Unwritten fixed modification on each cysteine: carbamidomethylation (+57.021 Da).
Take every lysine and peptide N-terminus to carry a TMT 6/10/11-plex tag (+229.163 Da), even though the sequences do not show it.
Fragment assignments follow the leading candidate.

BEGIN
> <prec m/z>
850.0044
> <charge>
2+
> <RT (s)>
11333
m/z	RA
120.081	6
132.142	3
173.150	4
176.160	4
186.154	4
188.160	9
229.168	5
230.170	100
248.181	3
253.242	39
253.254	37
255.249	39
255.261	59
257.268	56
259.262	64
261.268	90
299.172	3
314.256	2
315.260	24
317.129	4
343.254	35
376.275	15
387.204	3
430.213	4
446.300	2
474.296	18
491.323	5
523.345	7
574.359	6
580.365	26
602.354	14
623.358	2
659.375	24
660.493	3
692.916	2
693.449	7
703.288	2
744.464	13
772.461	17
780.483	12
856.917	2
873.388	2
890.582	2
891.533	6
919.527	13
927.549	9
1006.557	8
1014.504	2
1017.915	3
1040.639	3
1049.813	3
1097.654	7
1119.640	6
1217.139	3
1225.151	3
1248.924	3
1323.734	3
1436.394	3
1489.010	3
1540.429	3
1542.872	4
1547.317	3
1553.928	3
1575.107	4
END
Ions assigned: 376.275 is y1 +K; 523.345 is y2 +F; 580.365 is y3 +G; 693.449 is y4 +L; 780.483 is y5 +S; 927.549 is y6 +F; 1040.639 is y7 +L; 1097.654 is y8 +G; 343.254 is b1 +L; 474.296 is b2 +M; 602.354 is b3 +Q; 659.375 is b4 +G; 772.461 is b5 +L; 919.527 is b6 +F; 1006.557 is b7 +S; 1119.640 is b8 +L; 1323.734 is b10 +GF; 315.260 is a1; 446.300 is a2; 574.359 is a3; 744.464 is a5; 891.533 is a6; 299.172 is QGL internal; 317.129 is MQG internal; 430.213 is MQGL internal; 120.081 is F immonium; 230.170 is intact tag
Best hit: LMQGLFSLGFK (99%)
Mods: only the fixed ones
Theoretical neutral mass: 1697.9944 Da
Bond coverage: 10 of 10
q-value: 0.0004
From protein: UDP-glucose:glycoprotein glucosyltransferase (MGAL_10B055210, A0A8B6CDP2)
Location: 404-414
Order not shown by the fragments: none

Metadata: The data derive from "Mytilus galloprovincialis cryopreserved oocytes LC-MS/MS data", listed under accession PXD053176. Origin (species): Mytilus galloprovincialis. The study tests how two cryoprotectants, dimethyl sulfoxide and ethylene glycol, affect Mediterranean mussel oocytes, either alone with flash freezing or followed by monitored slow freezing, against seawater controls. Oocytes from four females were split into five treatments. The 20 samples were TMT-labelled and pooled, so each run holds a mix of conditions. The sample: material: oocytes; multiplexed conditions: seawater control, DMSO 1.5 M, ethylene glycol 1.5 M, each cryoprotectant with flash freezing or monitored slow freezing; fraction: 8. Digestion enzyme: trypsin. The peptides were measured on LTQ Orbitrap Elite.